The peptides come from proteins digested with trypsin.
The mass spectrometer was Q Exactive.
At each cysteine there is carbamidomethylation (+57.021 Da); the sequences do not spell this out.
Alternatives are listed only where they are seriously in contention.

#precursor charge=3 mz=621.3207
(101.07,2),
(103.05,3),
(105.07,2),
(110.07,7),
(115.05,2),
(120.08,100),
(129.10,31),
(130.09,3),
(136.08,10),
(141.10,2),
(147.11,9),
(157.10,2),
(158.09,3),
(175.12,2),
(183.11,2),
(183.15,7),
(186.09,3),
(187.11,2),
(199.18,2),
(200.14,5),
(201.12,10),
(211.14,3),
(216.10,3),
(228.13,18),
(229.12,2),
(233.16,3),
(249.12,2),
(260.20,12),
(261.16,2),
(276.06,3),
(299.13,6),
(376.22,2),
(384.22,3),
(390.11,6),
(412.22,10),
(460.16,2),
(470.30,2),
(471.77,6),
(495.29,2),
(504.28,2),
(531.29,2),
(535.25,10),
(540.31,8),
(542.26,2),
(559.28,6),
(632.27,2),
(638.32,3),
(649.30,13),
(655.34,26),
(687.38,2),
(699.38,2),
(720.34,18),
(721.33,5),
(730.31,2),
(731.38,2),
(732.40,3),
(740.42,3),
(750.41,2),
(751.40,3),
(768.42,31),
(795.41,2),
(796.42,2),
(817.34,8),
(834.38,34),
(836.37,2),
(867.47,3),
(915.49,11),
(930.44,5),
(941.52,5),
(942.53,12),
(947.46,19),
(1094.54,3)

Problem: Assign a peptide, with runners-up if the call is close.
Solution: DLKPSNLFLNANCDLK [0.99]

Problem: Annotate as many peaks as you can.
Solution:
mz,ion
147.11,y1
260.20,y2
535.25,y4
649.30,y5
720.34,y6
834.38,y7
947.46,y8
1094.54,y9
229.12,b2
655.34,b6
768.42,b7
915.49,b8
129.10,y1-H2O
130.09,y1-NH3
632.27,y5-NH3
817.34,y7-NH3
930.44,y8-NH3
638.32,b6-NH3
750.41,b7-H2O
751.40,b7-NH3
201.12,a2
158.09,NA-CO internal
186.09,NA internal
200.14,NL-CO internal
228.13,NL internal
233.16,LF-CO internal
261.16,LF internal
276.06,CD internal
299.13,PSN internal
390.11,NCD internal
412.22,PSNL internal
460.16,NANC internal
120.08,imm F

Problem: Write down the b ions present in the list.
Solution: b2, b6, b7 and b8.

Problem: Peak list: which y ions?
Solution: y1, y2, y4, y5, y6, y7, y8 and y9.

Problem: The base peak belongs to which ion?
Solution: The signal at m/z 120.08 is annotated imm F: the immonium ion of phenylalanine.

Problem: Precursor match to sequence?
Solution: Error -0.1 ppm vs. calculated m/z 621.3207.